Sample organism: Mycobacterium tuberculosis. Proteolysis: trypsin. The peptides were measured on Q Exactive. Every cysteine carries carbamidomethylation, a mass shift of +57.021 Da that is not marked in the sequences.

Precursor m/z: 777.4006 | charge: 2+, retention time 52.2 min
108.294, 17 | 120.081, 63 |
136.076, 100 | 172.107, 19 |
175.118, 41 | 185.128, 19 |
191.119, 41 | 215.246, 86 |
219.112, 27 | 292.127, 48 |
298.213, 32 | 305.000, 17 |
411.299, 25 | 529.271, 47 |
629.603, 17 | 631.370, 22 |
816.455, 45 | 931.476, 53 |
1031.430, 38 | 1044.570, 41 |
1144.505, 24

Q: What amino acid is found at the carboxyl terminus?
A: Arginine, written R.

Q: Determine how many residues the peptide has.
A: It contains 13 residues.

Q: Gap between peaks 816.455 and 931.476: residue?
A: Between the peaks lies a gap of 115.021, matching aspartate (D), for which the residue mass is 115.027.

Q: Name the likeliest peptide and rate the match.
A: AFYQLDGQTLIER (99%)

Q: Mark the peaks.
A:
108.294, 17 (?) | 120.081, 63 (F immonium) |
136.076, 100 (Y immonium) | 172.107, 19 (?) |
175.118, 41 (y1) | 185.128, 19 (?) |
191.119, 41 (a2) | 215.246, 86 (?) |
219.112, 27 (b2) | 292.127, 48 (internal YQ) |
298.213, 32 (?) | 305.000, 17 (?) |
411.299, 25 (?) | 529.271, 47 (?) |
629.603, 17 (?) | 631.370, 22 (y5) |
816.455, 45 (y7) | 931.476, 53 (y8) |
1031.430, 38 (?) | 1044.570, 41 (y9) |
1144.505, 24 (?)

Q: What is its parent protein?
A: 2-C-methyl-D-erythritol 4-phosphate cytidylyltransferase (ispD, P9WKG9), residues 28 to 40.

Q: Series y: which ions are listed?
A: y1, y5, y7, y8 and y9.

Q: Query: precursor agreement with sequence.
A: The error is -1.2 ppm relative to the theoretical m/z of 777.4016.